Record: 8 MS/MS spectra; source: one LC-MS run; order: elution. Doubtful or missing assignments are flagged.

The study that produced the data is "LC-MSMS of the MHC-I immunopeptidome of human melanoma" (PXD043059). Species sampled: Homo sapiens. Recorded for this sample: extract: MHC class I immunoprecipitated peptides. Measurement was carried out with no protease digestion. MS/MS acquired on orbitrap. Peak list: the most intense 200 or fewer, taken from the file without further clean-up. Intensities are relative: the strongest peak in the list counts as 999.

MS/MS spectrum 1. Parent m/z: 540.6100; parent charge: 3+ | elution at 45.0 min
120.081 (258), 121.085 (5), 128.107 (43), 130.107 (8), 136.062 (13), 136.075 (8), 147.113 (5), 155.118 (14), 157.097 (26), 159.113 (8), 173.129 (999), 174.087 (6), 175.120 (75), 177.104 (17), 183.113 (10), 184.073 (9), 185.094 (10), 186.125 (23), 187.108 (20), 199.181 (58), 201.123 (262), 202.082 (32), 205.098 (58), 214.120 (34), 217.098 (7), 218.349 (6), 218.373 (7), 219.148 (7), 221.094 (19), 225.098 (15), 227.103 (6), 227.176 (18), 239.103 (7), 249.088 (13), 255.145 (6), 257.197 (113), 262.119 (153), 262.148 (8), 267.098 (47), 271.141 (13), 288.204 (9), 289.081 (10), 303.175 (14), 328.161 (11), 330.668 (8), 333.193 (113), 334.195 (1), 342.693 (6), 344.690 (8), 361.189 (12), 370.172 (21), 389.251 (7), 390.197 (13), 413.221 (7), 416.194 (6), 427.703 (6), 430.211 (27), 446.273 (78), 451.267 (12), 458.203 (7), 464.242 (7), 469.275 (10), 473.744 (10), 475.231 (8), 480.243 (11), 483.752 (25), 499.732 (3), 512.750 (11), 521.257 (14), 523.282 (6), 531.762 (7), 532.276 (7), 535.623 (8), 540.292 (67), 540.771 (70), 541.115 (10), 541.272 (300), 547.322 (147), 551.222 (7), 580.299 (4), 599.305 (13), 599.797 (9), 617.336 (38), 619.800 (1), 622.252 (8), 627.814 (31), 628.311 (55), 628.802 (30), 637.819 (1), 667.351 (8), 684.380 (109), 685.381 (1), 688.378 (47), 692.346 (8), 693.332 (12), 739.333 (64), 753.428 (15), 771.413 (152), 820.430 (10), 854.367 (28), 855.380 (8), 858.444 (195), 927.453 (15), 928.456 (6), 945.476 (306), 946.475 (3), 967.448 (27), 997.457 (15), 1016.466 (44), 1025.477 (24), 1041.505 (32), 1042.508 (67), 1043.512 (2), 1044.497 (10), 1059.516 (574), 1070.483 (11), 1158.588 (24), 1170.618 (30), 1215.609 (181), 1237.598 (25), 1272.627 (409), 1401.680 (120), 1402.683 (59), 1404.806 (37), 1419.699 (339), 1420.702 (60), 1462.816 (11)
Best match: no peptide assigned

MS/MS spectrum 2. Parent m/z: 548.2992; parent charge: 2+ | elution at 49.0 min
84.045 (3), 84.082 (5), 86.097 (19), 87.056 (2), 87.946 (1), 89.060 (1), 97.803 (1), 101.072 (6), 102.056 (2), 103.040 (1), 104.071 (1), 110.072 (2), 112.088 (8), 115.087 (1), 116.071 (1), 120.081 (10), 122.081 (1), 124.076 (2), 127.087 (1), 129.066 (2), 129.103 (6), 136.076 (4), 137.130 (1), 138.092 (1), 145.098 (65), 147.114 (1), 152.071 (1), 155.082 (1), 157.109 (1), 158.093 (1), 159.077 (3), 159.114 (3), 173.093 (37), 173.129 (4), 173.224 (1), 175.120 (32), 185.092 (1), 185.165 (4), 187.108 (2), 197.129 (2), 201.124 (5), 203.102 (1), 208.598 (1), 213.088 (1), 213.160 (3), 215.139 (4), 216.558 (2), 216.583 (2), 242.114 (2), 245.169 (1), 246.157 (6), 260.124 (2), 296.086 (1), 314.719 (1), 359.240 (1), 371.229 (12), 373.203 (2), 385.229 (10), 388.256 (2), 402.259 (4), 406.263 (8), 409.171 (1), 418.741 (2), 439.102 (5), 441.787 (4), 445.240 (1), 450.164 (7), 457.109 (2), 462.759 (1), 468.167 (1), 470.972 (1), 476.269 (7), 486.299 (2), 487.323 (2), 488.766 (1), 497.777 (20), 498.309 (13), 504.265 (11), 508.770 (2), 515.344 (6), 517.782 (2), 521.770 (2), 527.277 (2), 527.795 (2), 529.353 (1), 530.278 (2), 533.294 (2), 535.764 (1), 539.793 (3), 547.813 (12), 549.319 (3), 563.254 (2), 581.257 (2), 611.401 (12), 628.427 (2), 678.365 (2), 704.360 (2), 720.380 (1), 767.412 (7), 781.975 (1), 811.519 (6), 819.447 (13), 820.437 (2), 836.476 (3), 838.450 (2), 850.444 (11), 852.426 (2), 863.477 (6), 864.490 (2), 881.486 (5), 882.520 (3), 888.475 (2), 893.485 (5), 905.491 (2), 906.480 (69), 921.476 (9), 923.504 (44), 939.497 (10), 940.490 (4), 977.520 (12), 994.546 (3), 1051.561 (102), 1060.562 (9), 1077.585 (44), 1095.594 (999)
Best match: TAEQHLGLAR
Match confidence: 90%
Alternatives: nothing close
Matched peaks: 1095.594 = parent, 906.480 = y8-NH3, 145.098 = a2, 923.504 = y8, 173.093 = b2, 175.120 = y1, 497.777 = y9 2+, 86.097 = immonium L/I, 977.520 = y9-NH3, 850.444 = b8, 921.476 = b9, 112.088 = immonium R-NH3, 246.157 = y2, 101.072 = immonium Q, 893.485 = a9, 84.045 = immonium E-H2O, 539.793 = parent-NH3 2+, 994.546 = y9, 102.056 = immonium E, 905.491 = y8-H2O, 110.072 = immonium H, 359.240 = y3, 155.082 = b2-H2O, 158.093 = y1-NH3, 157.109 = y1-H2O

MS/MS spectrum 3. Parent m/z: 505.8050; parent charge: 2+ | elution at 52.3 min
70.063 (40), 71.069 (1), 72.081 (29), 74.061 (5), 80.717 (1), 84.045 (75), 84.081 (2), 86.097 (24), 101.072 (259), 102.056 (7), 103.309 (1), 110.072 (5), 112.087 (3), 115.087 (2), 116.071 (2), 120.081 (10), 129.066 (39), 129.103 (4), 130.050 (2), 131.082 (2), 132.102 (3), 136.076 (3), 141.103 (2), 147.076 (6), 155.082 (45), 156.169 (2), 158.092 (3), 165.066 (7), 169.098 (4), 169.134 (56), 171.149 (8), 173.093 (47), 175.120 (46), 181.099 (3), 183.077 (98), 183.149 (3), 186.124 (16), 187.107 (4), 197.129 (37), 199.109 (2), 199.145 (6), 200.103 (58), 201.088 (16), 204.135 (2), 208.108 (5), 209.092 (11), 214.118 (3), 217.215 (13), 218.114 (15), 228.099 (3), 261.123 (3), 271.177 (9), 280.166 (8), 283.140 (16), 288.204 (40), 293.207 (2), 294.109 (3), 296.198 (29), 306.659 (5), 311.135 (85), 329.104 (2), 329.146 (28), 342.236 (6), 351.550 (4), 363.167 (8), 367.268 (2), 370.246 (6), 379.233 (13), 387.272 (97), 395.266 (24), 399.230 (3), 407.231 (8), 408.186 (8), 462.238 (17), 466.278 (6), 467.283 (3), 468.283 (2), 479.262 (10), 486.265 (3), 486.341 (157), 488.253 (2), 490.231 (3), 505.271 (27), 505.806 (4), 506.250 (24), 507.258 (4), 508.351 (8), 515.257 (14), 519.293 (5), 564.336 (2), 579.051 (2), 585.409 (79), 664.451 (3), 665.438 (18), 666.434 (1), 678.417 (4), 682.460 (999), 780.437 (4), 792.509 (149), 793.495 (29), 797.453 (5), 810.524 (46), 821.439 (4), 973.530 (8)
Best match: EAQPVVVIR
Match confidence: 99%
Alternatives: nothing close
Matched peaks: 682.460 = y6, 101.072 = immonium Q, 486.341 = y4, 183.077 = b2-H2O, 387.272 = y3, 311.135 = b3-H2O, 585.409 = y5, 84.045 = immonium E-H2O, 200.103 = internal AQ, 169.134 = internal PV-CO, 173.093 = a2, 810.524 = y7, 175.120 = y1, 288.204 = y2, 197.129 = internal PV, 72.081 = immonium V, 793.495 = y7-NH3, 296.198 = internal PVV, 329.146 = b3, 86.097 = immonium L/I, 395.266 = internal PVVV, 665.438 = y6-NH3, 201.088 = b2, 271.177 = y2-NH3, 171.149 = internal VV-CO, 408.186 = b4-H2O, 508.351 = internal PVVVI, 102.056 = a1, 370.246 = y3-NH3, 199.145 = internal VV, 505.806 = parent 2+, 112.087 = immonium R-NH3, 158.092 = y1-NH3, 293.207 = y5 2+

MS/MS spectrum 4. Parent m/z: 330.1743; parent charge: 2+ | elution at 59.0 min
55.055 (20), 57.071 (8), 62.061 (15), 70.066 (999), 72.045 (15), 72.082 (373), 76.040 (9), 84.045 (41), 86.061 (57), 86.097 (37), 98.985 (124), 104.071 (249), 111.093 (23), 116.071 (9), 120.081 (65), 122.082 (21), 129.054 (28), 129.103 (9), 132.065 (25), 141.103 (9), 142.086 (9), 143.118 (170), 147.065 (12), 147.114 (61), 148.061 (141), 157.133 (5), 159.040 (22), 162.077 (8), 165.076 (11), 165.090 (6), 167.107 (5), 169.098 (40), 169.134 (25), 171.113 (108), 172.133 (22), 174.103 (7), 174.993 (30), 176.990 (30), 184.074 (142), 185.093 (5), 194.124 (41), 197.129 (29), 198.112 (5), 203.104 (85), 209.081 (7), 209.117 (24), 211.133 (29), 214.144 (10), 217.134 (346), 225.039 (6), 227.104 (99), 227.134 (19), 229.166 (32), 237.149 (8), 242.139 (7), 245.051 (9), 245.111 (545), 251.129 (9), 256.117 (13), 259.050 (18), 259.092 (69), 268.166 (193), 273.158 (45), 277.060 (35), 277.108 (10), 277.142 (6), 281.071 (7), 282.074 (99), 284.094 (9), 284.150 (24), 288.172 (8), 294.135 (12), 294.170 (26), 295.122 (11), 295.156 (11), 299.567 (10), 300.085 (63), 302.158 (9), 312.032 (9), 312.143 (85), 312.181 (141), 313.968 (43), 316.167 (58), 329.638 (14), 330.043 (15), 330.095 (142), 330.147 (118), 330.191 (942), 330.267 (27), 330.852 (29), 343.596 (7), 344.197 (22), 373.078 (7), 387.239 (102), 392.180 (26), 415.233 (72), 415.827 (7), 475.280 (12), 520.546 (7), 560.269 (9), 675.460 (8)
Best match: unassigned

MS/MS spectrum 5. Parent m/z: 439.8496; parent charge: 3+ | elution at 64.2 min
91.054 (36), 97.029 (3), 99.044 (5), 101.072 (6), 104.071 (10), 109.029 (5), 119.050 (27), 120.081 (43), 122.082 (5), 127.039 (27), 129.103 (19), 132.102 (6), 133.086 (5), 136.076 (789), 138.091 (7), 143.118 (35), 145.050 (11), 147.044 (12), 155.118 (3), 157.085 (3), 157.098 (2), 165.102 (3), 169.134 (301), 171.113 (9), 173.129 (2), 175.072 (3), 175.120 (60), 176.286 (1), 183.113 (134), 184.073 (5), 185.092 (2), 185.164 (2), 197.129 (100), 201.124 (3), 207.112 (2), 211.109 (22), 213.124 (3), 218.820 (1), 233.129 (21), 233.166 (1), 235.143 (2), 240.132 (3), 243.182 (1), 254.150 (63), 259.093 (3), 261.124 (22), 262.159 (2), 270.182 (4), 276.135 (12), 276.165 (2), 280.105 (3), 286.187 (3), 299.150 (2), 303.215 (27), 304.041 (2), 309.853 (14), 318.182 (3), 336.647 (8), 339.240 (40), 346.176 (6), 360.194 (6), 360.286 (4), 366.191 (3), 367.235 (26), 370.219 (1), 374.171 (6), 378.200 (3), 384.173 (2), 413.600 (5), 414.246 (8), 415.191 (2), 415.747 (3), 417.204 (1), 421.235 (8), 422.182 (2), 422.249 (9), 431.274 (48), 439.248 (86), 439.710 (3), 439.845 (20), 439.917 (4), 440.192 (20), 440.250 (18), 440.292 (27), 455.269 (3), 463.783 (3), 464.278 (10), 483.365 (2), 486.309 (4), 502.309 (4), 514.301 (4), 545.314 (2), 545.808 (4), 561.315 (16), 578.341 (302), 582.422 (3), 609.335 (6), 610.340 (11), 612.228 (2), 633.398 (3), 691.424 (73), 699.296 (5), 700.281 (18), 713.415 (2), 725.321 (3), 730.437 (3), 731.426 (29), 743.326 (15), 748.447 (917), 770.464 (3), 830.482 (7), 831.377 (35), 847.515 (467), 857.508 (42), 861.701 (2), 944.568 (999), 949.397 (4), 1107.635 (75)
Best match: none found

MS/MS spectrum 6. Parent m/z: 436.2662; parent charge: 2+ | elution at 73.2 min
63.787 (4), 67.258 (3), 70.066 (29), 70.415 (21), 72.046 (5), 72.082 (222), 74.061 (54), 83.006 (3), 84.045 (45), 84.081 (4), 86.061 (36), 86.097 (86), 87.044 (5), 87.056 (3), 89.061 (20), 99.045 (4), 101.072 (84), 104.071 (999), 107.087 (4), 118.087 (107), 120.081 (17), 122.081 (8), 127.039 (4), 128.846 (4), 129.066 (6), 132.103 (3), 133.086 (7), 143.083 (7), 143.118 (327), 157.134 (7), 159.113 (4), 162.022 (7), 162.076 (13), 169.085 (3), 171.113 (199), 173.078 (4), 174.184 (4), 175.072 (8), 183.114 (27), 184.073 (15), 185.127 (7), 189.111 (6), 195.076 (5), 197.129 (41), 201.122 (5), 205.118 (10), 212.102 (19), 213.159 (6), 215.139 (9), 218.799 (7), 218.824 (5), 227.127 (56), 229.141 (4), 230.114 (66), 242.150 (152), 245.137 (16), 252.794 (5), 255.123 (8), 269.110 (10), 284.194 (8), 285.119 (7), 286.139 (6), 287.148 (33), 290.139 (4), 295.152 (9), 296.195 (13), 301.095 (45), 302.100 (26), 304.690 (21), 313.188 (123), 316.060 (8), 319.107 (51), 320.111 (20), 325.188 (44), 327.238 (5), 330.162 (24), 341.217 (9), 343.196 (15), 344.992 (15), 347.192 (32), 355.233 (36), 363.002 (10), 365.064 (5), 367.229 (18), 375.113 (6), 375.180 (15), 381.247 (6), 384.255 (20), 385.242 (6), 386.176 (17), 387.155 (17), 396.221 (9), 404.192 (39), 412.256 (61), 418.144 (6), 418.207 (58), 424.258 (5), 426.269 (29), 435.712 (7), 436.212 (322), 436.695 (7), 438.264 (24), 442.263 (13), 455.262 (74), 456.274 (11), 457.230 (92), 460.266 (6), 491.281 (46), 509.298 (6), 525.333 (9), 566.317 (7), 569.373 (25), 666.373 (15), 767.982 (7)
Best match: AVAAVLTQV
Match confidence: 75%
Alternatives: another sequence or form (confidence 25%)
Matched peaks: 143.118 = a2, 72.082 = immonium V, 171.113 = b2, 242.150 = b3, 313.188 = b4, 118.087 = y1, 86.097 = immonium L/I, 101.072 = immonium Q, 412.256 = b5, 74.061 = immonium T, 84.045 = immonium Q-NH3, 325.188 = internal LTQ-H2O, 355.233 = internal AAVL, 347.192 = y3, 343.196 = internal LTQ, 442.263 = y4-H2O, 341.217 = internal VAAV, 385.242 = internal AVLT

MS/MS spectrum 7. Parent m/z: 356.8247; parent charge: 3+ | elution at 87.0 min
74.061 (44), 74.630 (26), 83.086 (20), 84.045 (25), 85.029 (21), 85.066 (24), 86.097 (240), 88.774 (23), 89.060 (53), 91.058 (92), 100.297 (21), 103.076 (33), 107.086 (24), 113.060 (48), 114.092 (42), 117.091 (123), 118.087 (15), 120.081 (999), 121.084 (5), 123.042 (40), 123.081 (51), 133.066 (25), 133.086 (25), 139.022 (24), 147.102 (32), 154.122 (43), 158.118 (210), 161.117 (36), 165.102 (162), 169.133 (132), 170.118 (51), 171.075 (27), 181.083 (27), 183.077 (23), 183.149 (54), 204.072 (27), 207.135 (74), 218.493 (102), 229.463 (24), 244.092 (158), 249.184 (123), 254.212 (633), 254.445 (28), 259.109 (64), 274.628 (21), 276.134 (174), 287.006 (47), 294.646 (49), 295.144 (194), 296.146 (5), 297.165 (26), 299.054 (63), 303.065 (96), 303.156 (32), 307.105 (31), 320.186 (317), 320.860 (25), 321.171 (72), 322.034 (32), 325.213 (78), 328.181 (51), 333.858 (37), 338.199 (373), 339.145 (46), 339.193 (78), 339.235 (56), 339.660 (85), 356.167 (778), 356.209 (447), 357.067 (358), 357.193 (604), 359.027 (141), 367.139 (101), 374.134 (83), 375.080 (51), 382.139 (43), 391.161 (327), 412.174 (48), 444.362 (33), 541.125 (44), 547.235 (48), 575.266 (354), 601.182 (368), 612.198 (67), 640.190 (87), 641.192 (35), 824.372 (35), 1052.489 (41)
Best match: unknown

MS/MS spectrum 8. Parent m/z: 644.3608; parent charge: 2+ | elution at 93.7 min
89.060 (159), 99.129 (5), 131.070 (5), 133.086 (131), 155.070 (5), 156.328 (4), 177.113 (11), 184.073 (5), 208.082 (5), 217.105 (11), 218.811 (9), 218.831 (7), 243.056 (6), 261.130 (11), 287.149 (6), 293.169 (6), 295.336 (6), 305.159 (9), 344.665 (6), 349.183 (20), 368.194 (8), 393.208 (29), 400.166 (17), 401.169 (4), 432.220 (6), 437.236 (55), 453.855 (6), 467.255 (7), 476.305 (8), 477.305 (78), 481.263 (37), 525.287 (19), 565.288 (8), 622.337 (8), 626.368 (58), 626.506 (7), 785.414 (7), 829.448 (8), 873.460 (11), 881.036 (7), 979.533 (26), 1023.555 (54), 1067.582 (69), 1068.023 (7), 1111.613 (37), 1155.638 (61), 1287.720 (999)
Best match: no confident match